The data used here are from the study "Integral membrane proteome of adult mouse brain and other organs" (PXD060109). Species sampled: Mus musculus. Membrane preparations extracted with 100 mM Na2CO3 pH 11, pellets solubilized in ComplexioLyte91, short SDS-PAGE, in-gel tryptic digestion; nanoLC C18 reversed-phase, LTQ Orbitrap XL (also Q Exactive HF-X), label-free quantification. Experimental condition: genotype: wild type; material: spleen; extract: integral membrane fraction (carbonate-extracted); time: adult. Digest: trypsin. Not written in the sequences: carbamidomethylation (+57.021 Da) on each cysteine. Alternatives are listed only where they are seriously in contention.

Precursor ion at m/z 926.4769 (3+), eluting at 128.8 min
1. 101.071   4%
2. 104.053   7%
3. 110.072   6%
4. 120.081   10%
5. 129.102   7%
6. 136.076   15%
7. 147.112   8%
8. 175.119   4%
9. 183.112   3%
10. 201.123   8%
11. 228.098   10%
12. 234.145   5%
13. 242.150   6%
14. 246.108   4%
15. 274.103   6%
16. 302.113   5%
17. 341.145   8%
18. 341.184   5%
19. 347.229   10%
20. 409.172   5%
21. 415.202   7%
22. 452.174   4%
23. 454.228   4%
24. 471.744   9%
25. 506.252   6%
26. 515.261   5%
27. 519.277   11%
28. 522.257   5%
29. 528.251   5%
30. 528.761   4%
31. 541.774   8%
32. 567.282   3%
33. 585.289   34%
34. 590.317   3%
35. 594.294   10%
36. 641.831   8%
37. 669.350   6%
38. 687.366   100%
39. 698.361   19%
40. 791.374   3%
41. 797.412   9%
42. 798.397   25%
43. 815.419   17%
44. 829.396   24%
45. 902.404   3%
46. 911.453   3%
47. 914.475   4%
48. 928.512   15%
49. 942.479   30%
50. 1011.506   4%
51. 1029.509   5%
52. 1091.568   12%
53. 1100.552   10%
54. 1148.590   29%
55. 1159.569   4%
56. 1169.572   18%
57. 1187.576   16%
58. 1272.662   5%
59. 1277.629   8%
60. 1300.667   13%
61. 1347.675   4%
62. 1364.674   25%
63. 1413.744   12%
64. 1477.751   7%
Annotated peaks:
ion	m/z
imm Q	101.071
imm M	104.053
y1-H2O	129.102
imm Y	136.076
y1	147.112
int IS-H2O	183.112
int IS	201.123
int SAS-H2O	228.098
y2	234.145
int LQ	242.150
int SAS	246.108
int SEG	274.103
int PAGD	341.145
y3	347.229
b7²⁺	415.202
int PAGDL	454.228
b8²⁺	471.744
b9-H2O²⁺	506.252
b9²⁺	515.261
y5	519.277
b4	528.251
b10-H2O²⁺	541.774
b11-H2O²⁺	585.289
y6	590.317
b11²⁺	594.294
b12-H2O²⁺	641.831
y7-H2O	669.350
y7	687.366
b6	698.361
y8-H2O	797.412
y8-NH3	798.397
y8	815.419
b7	829.396
y9	928.512
b8	942.479
b9-H2O	1011.506
b9	1029.509
y10	1091.568
b10	1100.552
y11	1148.590
b11-H2O	1169.572
b11	1187.576
a12	1272.662
y12	1277.629
b12	1300.667
y13	1364.674
b13	1413.744
y14	1477.751
Possible peptides:
1. NRQEGLMISASLLSEGYLQPAGDLSK (confidence 99%)
Modifications: none; Calculated monoisotopic mass: 2776.4065 Da; Explained intensity: 89%; Backbone bonds with an ion: 20 of 25; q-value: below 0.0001; Taxon: Mus musculus; Observed mass: 2776.409 Da; Stretches of unproven order: N1-E4, G5-L6, G22-D23